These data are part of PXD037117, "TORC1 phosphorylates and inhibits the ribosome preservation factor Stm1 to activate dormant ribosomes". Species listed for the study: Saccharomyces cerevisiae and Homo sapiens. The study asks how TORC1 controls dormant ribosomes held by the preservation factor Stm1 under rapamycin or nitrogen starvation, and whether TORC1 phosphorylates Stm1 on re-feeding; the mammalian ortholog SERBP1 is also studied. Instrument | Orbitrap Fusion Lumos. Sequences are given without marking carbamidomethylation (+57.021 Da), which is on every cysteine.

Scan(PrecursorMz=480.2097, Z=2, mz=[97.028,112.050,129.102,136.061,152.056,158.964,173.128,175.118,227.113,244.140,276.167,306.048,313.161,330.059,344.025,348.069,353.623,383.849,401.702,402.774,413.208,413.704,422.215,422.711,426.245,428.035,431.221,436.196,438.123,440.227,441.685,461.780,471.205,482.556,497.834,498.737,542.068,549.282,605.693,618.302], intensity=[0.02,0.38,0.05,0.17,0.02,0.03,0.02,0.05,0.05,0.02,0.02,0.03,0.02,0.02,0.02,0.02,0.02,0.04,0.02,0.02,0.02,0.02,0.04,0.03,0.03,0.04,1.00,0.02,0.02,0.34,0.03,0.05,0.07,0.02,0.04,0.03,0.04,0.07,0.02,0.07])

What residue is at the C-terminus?
R (arginine).

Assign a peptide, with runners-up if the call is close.
SRS[Phospho]ICTR
Estimated confidence: 0.99

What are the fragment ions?
175.12 y1 | 276.17 y2 | 436.20 y3 | 549.28 y4 | 244.14 b2 | 618.30 y5-H3PO4 | 227.11 b2-NH3 | 313.16 b3-H3PO4 | 426.25 b4-H3PO4 | 431.22 parent-H3PO4^2 | 471.21 parent-H2O^2

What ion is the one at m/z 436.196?
At m/z 436.196: y3, corresponding to the last 3 residues (CTR), charge 1+.

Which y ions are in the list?
y1, y2, y3 and y4.